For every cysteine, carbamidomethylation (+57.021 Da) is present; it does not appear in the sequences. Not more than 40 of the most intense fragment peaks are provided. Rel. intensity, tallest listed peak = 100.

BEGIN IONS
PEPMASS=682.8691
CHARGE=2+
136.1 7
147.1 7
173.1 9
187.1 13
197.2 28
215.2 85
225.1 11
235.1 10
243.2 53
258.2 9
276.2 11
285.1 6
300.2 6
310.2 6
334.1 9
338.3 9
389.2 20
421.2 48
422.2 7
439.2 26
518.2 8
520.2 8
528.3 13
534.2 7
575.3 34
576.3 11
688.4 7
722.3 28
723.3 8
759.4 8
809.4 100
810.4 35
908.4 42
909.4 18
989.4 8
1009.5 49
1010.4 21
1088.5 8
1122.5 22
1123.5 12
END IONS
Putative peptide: ELLTVSFGELEK
How sure: high
Other candidates: none found
PTMs: none
Formula: C62H101N13O21
Calculated mass: 1363.7235 Da
Error: +0.1 ppm
Cleavages seen: 10 of 11
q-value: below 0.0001
Source protein: RNAse R (Tery_1511, Q115M8)
Protein positions: 255-266
Organism: Trichodesmium erythraeum
Observed mass: 1363.724 Da
Assigned peaks: 809.4: y7; 215.2: a2; 243.2: b2; 1009.5: y9; 908.4: y8; 810.4: y7 13C; 575.3: y5; 722.3: y6; 439.2: b4-H2O; 1122.5: y10; 1010.4: y9 13C; 389.2: y3; 909.4: y8 13C; 528.3: a5; 1123.5: y10 13C; 225.1: b2-H2O; 576.3: y5 13C; 276.2: y2; 338.3: b3-H2O; 258.2: y2-H2O; 723.3: y6 13C; 518.2: y4; 147.1: y1

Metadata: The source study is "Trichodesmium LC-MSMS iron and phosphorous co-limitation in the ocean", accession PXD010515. The material is from Trichodesmium erythraeum IMS101. Sample conditions: strain: IMS101. The protease used was trypsin. Recorded on Orbitrap Fusion. Fragments were measured at unit resolution, so match them within 0.5 m/z.